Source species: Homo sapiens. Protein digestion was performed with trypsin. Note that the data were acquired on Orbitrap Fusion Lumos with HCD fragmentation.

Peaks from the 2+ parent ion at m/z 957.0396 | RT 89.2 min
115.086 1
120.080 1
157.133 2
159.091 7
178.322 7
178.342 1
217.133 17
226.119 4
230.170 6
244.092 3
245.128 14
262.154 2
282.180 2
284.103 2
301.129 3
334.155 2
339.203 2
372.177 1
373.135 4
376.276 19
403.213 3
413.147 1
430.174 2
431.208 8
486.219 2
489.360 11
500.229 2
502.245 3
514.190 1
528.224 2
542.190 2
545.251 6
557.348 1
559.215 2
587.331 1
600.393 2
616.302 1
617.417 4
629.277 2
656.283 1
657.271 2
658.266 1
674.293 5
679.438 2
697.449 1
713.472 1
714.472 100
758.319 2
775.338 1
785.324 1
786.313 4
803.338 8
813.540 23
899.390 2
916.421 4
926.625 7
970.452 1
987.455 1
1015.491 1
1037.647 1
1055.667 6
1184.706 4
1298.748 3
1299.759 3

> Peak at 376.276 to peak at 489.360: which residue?
Taking the difference yields 113.084, in agreement with leucine or isoleucine (L/I), residue mass 113.084.

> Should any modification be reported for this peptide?
Yes, the following: a TMT 6/10/11-plex tag on K14.

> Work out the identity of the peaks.
- 376.28: y1 +K[+229.1629]
- 489.36: y2 +I
- 617.42: y3 +Q
- 714.47: y4 +P
- 813.54: y5 +V
- 926.63: y6 +I
- 1055.67: y7 +E
- 1184.71: y8 +E
- 1298.75: y9 +N
- 282.18: b3 +ALP
- 987.46: b8
- 600.39: y3-NH3
- 697.45: y4-NH3
- 1037.65: y7-H2O
- 157.13: a2
- 217.13: int. PF-CO
- 226.12: int. PQ
- 244.09: int. NE
- 245.13: int. PF
- 301.13: int. WN
- 334.16: int. FW
- 339.20: int. PQI
- 372.18: int. EEI
- 373.14: int. NEE
- 430.17: int. WNE
- 431.21: int. PFW
- 486.22: int. NEEI
- 545.25: int. PFWN
- 559.22: int. WNEE
- 674.29: int. PFWNE
- 803.34: int. PFWNEE
- 120.08: imm. F
- 159.09: imm. W
- 230.17: tag ion
- 1299.76: y9 13C

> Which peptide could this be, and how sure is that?
ALPFWNEEIVPQIK[+229.1629]
Confidence: secure
Alternatives: nothing close

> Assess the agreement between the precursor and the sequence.
theoretical_mz=957.0403; error=-0.8 ppm.

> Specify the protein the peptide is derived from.
Phosphoglycerate mutase 2 (PGAM2, P15259), residues 163 to 176; number of other genes with the same peptide: 2.

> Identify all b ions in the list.
b3 and b8.

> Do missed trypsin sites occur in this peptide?
None.